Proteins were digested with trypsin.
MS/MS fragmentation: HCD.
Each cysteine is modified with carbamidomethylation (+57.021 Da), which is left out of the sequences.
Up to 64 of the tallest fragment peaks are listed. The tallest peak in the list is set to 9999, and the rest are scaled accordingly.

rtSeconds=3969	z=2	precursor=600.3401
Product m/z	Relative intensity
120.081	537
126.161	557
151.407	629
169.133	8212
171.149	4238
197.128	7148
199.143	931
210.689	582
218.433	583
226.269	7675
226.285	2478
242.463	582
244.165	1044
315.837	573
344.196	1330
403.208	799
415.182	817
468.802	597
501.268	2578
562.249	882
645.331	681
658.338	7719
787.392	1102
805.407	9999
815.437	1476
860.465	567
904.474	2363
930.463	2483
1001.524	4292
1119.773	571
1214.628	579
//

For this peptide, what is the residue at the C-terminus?
Lysine (K).

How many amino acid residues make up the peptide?
11 residues long.

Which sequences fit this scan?
VVPVFPTDTPK
Certainty: 90%

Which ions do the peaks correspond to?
{"805.41": "y7", "169.13": "VP-CO internal", "658.34": "y6", "197.13": "VP internal", "1001.52": "y9", "171.15": "a2", "501.27": "y9²⁺", "904.47": "y8", "344.20": "PVF internal", "787.39": "y7-H2O", "244.17": "y2", "199.14": "b2", "415.18": "PTDT internal", "403.21": "y7²⁺", "120.08": "Imm-F"}